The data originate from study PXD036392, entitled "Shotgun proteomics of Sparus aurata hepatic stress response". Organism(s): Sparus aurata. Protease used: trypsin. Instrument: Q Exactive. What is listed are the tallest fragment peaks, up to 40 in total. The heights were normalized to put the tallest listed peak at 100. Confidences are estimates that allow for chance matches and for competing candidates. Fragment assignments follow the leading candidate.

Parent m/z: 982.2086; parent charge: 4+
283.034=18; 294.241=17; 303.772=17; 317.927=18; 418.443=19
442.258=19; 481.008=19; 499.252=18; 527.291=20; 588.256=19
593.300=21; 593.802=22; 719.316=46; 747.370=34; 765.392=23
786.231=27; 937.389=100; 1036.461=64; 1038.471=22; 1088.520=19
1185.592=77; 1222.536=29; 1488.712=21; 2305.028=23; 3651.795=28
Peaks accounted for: [(719.32, "y6+"), (937.39, "y8+"), (1036.46, "y9+"), (1222.54, "y10+"), (765.39, "b7+"), (1038.47, "b20++"), (747.37, "b7-H2O+")]
Rank 1: EHGTQLVLTSDPMEAAHGSNVLVTDTWVSMGQEEEK (confidence 60%) or none of these (confidence 40%)